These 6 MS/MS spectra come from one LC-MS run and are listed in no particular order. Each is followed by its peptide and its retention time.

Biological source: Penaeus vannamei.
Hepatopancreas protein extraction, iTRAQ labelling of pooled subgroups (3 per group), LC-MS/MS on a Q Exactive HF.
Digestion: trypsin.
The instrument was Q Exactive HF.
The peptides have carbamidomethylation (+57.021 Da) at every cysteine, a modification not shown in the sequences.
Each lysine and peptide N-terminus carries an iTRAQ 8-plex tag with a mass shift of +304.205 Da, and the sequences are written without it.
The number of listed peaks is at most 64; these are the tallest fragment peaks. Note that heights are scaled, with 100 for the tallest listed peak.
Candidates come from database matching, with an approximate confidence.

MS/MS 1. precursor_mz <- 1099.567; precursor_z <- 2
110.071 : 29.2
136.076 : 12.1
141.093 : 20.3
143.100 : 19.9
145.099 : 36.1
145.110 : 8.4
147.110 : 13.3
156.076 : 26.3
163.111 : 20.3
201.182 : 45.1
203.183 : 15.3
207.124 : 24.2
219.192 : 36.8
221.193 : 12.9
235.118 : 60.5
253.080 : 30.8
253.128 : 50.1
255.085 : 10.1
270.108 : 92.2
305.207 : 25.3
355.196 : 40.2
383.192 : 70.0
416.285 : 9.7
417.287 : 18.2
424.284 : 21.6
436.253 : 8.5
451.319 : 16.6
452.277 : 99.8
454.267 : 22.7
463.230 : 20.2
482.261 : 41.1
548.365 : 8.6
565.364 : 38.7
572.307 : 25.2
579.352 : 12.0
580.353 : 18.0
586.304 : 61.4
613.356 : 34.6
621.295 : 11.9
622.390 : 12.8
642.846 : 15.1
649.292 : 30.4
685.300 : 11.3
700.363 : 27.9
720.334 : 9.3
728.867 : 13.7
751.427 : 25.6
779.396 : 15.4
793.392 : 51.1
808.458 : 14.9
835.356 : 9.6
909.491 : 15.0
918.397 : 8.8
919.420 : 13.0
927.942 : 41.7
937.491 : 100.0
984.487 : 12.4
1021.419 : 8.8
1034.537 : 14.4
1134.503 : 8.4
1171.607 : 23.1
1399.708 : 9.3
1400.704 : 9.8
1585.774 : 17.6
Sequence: FIGEGEPHIDGEPGDLVI
How sure: 0.99
Peak identities: imm. H 110.07, PGD internal 270.11, PGDL internal 383.19, a1 424.28, b1 452.28, PHID internal 463.23, PGDLV internal 482.26, b2 565.36, y6 613.36, b3 622.39, b9++ 642.85, PHIDGE internal 649.29, b10++ 700.36, b11++ 728.87, b4 751.43, b12++ 793.39, b5 808.46, a6 909.49, b15++ 927.94, b6 937.49, b16++ 984.49, b7 1034.54, b8 1171.61, b10 1399.71, b10 iso1 1400.70, b12 1585.77
Recorded at 53.5 min

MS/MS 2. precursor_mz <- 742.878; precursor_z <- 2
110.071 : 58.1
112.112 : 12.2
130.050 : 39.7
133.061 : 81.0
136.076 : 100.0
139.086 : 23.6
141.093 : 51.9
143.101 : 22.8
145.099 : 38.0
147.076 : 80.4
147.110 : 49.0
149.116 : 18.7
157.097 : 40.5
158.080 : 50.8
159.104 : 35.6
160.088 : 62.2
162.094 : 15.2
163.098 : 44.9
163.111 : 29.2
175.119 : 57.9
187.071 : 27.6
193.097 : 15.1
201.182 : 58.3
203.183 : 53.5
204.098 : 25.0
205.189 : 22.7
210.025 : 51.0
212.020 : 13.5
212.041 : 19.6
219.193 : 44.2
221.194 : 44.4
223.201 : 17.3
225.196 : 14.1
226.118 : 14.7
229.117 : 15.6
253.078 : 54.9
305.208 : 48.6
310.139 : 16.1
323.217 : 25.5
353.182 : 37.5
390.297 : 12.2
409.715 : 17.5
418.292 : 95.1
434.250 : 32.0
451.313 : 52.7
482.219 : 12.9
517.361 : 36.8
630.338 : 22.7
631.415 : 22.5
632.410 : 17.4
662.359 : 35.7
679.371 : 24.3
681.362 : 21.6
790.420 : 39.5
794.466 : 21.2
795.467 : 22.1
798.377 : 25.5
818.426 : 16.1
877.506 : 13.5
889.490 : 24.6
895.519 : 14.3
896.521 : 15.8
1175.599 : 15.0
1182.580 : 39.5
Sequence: ELDQVTGAGYQ
How sure: 0.99
Peak identities: y1-NH3 130.05, imm. Y 136.08, y1 147.08, y2 310.14, b1 434.25, b3 662.36, b4 790.42, b5 889.49, b9 1175.60
Recorded at 36.9 min

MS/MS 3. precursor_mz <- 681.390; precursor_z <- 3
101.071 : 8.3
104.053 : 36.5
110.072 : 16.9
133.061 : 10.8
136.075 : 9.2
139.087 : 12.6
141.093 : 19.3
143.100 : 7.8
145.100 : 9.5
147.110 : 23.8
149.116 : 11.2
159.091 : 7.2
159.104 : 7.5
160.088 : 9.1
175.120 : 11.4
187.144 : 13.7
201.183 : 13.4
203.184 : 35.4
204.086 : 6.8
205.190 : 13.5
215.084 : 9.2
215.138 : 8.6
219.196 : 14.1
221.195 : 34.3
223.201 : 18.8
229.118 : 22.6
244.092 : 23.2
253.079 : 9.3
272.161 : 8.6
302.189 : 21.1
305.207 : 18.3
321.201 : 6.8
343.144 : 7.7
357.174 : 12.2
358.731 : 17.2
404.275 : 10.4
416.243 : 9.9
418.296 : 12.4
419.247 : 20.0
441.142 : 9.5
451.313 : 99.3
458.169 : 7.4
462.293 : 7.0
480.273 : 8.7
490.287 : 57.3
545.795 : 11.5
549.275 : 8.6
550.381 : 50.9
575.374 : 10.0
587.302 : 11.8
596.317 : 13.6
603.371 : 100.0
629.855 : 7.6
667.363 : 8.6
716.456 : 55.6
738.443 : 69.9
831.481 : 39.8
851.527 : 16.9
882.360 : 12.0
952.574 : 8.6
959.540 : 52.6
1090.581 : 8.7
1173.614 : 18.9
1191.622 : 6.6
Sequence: NAIIDQMTLGMVK
How sure: 0.99
Peak identities: imm. Q 101.07, imm. M 104.05, TL-CO internal 187.14, TL internal 215.14, ID internal 229.12, DQ internal 244.09, TLG internal 272.16, IDQ internal 357.17, b1 419.25, y1 451.31, a2 462.29, b2 490.29, y2 550.38, a3 575.37, b3 603.37, b4 716.46, y4 738.44, b5 831.48, y5 851.53, y6 952.57, b6 959.54, b7 1090.58, b8-H2O 1173.61, b8 1191.62
Recorded at 53.5 min

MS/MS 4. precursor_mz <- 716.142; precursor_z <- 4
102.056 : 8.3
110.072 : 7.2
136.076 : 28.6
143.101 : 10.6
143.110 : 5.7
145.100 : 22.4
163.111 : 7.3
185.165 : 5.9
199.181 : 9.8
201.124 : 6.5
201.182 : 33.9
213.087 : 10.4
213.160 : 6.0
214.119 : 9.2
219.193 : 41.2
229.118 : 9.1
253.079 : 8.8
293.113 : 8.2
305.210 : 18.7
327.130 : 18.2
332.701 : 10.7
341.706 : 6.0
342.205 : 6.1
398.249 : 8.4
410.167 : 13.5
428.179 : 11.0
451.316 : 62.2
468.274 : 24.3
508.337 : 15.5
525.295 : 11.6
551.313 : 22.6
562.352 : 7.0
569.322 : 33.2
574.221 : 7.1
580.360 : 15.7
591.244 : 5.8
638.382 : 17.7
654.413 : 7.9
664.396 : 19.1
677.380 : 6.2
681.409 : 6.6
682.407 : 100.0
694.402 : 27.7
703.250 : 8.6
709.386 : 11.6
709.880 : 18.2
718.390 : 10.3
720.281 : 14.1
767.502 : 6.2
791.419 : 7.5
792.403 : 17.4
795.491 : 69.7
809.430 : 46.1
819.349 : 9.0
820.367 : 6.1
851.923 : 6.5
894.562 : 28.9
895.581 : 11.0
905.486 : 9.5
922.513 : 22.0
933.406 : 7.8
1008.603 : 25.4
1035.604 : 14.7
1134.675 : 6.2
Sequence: YTLIVNPDNTYEVLIDNEK
How sure: 0.99
Peak identities: imm. E 102.06, imm. Y 136.08, IV-CO internal 185.17, EV-CO internal 201.12, PD internal 213.09, IV internal 213.16, VN internal 214.12, EV internal 229.12, YE internal 293.11, tag ion 305.21, NPD internal 327.13, EVL internal 342.21, PDNT internal 428.18, y1 451.32, b1 468.27, b2-H2O 551.31, y2-H2O 562.35, b2 569.32, y2 580.36, PDNTY internal 591.24, a3 654.41, b3-H2O 664.40, y3-NH3 677.38, b3 682.41, y3 694.40, PDNTYE internal 720.28, a4 767.50, y4-H2O 791.42, y4-NH3 792.40, b4 795.49, y4 809.43, b5 894.56, y5-NH3 905.49, y5 922.51, b6 1008.60, y6 1035.60, y7 1134.68
Recorded at 53.8 min

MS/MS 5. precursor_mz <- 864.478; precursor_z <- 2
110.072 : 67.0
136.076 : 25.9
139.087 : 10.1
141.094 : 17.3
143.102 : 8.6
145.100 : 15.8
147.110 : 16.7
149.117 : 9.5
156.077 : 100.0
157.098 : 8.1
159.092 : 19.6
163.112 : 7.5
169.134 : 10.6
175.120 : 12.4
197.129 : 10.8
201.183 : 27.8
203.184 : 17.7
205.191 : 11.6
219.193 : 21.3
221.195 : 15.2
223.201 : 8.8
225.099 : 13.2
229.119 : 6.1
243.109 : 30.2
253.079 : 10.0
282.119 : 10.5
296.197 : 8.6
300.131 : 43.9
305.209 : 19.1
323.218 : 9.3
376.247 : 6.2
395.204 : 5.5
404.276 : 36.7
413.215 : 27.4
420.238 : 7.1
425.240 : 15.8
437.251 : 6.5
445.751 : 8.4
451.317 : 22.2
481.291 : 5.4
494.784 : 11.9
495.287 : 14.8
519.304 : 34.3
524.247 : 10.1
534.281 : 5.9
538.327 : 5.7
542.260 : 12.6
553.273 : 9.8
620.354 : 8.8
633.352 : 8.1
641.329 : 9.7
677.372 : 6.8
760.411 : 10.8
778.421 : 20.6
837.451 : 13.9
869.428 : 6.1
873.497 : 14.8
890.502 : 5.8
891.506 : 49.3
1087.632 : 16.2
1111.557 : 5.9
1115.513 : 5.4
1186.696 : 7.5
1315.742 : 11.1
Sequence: VDTGTLPVVEIGSH
How sure: 0.99
Peak identities: imm. H 110.07, y1 156.08, PV-CO internal 169.13, PV internal 197.13, y2-H2O 225.10, VE internal 229.12, y2 243.11, y3-H2O 282.12, PVV internal 296.20, y3 300.13, y4-H2O 395.20, b1 404.28, y4 413.22, PVVE internal 425.24, b2 519.30, y5-H2O 524.25, PVVEI internal 538.33, y5 542.26, b3 620.35, y6 641.33, b4 677.37, b5-H2O 760.41, b5 778.42, y8 837.45, b6-H2O 873.50, b6 891.51, b8 1087.63, b9 1186.70, b10 1315.74
Recorded at 44.1 min

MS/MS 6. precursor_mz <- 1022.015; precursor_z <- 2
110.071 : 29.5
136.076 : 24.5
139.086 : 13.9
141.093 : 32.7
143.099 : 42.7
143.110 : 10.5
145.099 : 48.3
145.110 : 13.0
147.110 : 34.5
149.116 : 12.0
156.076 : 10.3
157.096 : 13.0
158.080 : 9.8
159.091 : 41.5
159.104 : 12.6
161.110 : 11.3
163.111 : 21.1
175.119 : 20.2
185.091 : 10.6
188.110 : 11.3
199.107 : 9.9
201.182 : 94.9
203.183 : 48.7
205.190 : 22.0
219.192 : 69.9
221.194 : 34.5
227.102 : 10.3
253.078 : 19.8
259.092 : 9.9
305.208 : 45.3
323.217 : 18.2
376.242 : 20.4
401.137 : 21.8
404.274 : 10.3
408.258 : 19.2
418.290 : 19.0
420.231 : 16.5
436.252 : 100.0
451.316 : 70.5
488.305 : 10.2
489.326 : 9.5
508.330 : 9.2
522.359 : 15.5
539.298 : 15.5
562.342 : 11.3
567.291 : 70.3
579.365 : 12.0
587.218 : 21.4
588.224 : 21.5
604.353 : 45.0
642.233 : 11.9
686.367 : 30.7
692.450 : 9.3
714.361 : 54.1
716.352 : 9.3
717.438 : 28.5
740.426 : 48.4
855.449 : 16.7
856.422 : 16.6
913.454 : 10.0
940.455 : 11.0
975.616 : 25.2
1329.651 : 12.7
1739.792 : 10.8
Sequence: MMFPETFN[+0.9840]SMAK
How sure: 0.99
Peak identities: a1 408.26, b1 436.25, y1 451.32, y2 522.36, a2 539.30, b2 567.29, a3 686.37, b3 714.36, y4 740.43, y5 855.45, b5 940.46, y9 1329.65
Recorded at 48.2 min